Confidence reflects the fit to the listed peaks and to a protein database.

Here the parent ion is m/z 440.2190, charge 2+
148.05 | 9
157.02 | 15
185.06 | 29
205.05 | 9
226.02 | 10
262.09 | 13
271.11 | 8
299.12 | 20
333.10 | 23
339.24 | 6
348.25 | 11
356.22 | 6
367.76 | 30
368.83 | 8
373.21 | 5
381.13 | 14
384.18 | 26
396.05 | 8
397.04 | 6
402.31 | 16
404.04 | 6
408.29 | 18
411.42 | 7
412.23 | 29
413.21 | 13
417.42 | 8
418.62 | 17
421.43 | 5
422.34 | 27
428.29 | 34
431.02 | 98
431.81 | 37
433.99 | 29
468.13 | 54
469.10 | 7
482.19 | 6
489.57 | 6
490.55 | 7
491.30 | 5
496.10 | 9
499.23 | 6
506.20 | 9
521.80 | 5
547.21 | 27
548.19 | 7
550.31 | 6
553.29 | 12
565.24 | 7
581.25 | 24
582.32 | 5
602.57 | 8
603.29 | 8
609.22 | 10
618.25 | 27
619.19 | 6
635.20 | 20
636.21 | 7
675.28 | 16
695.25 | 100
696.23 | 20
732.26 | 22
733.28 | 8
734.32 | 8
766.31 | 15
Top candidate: NRIYAGGE - confident
Backbone bonds with an ion: 6 of 7 | Specificity: one end was not made by the enzyme | Residues whose order the peaks leave open: N1-R2
Assigned peaks:
148.05 | 9 <y1>
157.02 | 15 <?>
185.06 | 29 <?>
205.05 | 9 <y2>
226.02 | 10 <?>
262.09 | 13 <y3>
271.11 | 8 <b2>
299.12 | 20 <?>
333.10 | 23 <y4>
339.24 | 6 <?>
348.25 | 11 <?>
356.22 | 6 <a3>
367.76 | 30 <?>
368.83 | 8 <?>
373.21 | 5 <?>
381.13 | 14 <?>
384.18 | 26 <b3>
396.05 | 8 <?>
397.04 | 6 <?>
402.31 | 16 <?>
404.04 | 6 <?>
408.29 | 18 <?>
411.42 | 7 <?>
412.23 | 29 <?>
413.21 | 13 <?>
417.42 | 8 <?>
418.62 | 17 <?>
421.43 | 5 <?>
422.34 | 27 <?>
428.29 | 34 <?>
431.02 | 98 <precursor-H2O^2+>
431.81 | 37 <?>
433.99 | 29 <?>
468.13 | 54 <?>
469.10 | 7 <?>
482.19 | 6 <?>
489.57 | 6 <?>
490.55 | 7 <?>
491.30 | 5 <?>
496.10 | 9 <y5>
499.23 | 6 <?>
506.20 | 9 <?>
521.80 | 5 <?>
547.21 | 27 <b4>
548.19 | 7 <b4 isotope>
550.31 | 6 <?>
553.29 | 12 <?>
565.24 | 7 <?>
581.25 | 24 <?>
582.32 | 5 <?>
602.57 | 8 <?>
603.29 | 8 <?>
609.22 | 10 <y6>
618.25 | 27 <b5>
619.19 | 6 <b5 isotope>
635.20 | 20 <?>
636.21 | 7 <?>
675.28 | 16 <b6>
695.25 | 100 <?>
696.23 | 20 <?>
732.26 | 22 <b7>
733.28 | 8 <b7 isotope>
734.32 | 8 <?>
766.31 | 15 <?>

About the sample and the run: Sample conditions: run type: standard; material: synthetic tryptic peptide pool. Which instrument and fragmentation? Orbitrap Fusion ETD and CID. Low-resolution MS/MS; allow 0.5 m/z on fragment masses. Sample: chemically synthesised peptides.